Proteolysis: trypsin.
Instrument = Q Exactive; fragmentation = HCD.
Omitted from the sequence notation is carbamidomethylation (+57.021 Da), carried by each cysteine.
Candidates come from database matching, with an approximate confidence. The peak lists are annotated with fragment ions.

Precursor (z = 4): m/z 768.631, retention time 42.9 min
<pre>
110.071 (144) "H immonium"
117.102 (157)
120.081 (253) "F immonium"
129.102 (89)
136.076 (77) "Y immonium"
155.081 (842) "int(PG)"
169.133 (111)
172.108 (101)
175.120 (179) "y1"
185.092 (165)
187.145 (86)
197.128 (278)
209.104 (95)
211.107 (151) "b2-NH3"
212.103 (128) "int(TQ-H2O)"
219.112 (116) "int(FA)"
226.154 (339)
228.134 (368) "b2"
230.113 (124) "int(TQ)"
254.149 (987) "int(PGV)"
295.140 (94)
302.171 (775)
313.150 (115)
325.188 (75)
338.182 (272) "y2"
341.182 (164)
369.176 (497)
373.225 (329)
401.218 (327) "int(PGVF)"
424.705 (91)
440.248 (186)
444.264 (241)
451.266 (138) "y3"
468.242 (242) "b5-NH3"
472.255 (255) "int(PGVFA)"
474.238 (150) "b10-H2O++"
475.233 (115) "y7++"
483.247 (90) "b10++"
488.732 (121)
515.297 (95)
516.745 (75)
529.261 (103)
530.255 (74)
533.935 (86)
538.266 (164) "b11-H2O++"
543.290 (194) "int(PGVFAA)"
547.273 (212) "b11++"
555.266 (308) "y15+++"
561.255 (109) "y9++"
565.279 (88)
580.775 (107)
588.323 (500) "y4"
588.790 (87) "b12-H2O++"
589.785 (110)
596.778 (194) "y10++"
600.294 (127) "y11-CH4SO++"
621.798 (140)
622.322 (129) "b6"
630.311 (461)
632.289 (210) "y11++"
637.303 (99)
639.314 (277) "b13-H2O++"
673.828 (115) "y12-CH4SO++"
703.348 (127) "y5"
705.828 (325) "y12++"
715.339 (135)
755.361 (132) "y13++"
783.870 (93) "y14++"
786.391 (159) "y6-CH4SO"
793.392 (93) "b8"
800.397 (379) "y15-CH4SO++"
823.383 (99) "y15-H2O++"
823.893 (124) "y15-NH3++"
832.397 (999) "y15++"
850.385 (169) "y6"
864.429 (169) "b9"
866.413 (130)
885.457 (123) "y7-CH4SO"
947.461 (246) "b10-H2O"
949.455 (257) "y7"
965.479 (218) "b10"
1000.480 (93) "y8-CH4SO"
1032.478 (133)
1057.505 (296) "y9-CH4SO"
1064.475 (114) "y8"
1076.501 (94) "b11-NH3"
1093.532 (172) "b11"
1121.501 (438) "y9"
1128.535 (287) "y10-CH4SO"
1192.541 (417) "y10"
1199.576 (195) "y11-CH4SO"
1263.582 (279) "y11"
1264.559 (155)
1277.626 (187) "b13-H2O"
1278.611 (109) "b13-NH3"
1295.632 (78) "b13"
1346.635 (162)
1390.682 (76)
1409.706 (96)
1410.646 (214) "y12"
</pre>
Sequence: VQSGIHGNATQTTIPGVFAAGDVM(ox)DHIYR
Match confidence: 99%
Modifications: oxidation on M24
Elemental formula: C133H207N39O43S
Share of listed intensity explained: 69%
Bond coverage: 22 of 28